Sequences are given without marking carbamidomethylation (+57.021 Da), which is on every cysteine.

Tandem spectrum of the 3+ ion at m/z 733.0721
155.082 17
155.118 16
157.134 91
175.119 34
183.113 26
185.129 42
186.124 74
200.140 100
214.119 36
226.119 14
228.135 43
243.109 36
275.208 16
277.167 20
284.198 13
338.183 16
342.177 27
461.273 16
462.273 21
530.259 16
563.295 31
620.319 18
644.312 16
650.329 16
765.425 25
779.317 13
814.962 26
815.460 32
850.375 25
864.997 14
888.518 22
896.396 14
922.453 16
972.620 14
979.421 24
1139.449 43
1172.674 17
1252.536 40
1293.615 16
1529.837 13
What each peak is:
- 200.140: a(2)+
- 228.135: b(2)+
- 275.208: y(2)+
- 284.198: int. LLG
- 342.177: b(3)+
- 461.273: y(4)+
- 765.425: y(14)++
- 814.962: y(15)++
- 815.460: y(15)++ M+1
- 972.620: y(9)+
- 1529.837: y(14)+
Shortlist:
- NLNQVVGFSEHSVVLLGEKK, probability 0.90
Modified residues: none
Elemental formula: C98H161N27O30
Calculated mass: 2196.1903 Da
Precursor mass error: +1.9 ppm
Explained intensity: 29%
Bonds covered: 7 of 19

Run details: The sample was taken from Bombyx mori. Experimental condition: material: whole animal; time: egg, freshly laid (white); stage: egg. The digesting enzyme was trypsin. Fragment spectra were generated by HCD and measured on Orbitrap Exploris 480.